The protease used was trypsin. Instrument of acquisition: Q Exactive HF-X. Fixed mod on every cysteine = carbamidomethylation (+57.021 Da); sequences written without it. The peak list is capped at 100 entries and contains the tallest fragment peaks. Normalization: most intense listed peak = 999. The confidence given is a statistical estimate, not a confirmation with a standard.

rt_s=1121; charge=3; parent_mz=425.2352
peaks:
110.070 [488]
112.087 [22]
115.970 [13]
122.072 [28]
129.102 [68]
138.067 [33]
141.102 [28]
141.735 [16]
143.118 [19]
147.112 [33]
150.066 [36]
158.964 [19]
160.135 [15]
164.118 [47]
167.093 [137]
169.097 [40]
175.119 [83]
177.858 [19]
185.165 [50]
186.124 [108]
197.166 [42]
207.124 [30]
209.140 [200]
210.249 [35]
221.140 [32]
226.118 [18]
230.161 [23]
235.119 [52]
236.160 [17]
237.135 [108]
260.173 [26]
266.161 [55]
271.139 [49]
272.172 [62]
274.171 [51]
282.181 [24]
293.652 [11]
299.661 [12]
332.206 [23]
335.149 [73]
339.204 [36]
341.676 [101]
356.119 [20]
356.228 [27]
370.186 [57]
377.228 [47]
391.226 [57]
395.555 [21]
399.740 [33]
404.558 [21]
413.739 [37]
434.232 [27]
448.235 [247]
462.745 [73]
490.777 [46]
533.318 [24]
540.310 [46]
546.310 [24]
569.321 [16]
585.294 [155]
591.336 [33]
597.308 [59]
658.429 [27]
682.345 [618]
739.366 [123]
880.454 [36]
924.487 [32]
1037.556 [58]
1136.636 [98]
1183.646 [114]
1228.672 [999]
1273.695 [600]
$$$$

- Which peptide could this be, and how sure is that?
  HVIK[Glutaryl]PHICR - good

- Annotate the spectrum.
  110.070 = imm(H) | 112.087 = imm(R-NH3) | 175.119 = y_1 | 209.140 = a_2 | 237.135 = b_2 | 332.206 = b_3-H2O | 335.149 = y_2 | 341.676 = y_5²⁺ | 448.235 = y_3 | 462.745 = y_6²⁺ | 585.294 = y_4 | 682.345 = y_5 | 1037.556 = y_7 | 1136.636 = y_8

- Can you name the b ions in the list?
  b2.

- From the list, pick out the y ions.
  y1, y2, y3, y4, y5, y6, y7 and y8.

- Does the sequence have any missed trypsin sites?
  Missed sites: 0.